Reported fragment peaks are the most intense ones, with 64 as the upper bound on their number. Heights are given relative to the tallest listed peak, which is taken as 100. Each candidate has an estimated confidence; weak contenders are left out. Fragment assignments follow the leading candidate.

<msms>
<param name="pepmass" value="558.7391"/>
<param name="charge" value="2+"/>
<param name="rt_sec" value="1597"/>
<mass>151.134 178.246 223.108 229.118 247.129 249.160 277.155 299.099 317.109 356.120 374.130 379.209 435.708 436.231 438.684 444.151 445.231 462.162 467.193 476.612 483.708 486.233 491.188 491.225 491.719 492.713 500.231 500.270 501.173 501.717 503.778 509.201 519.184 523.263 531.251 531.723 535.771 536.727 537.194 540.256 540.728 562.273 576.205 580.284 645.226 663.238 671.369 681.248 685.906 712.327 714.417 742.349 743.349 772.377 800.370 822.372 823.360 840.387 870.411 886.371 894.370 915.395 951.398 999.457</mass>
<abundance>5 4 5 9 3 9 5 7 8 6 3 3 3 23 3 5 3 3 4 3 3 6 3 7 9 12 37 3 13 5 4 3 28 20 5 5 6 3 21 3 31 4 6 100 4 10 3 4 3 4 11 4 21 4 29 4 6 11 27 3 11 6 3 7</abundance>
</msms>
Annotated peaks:
  223.108 y2
  379.209 y3
  436.231 y4
  523.263 y5
  580.284 y6
  743.349 y7
  800.370 y8
  915.395 y9
  501.717 y10++
  317.109 b4
  374.130 b5
  537.194 b6
  681.248 b8
  894.370 b10
  951.398 b11
  562.273 y6-H2O
  492.713 y10-H2O++
  299.099 b4-H2O
  356.120 b5-H2O
  519.184 b6-H2O
  576.205 b7-H2O
  663.238 b8-H2O
  438.684 b10-H2O++
  467.193 b11-H2O++
  509.201 a6
ID: GGSDGYGSGRGF [99%]
Elemental formula: C46H65N15O18 | Precursor mass error: +0.4 ppm | Bonds covered: 10 of 11 | Source protein: Heterogeneous nuclear ribonucleoproteins A2/B1 (HNRNPA2B1, P22626) | Location: 229-240

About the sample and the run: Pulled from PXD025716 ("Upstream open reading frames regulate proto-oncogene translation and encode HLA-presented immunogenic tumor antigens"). The sample is from Homo sapiens. Protease: none. Fragmentation was done with CID.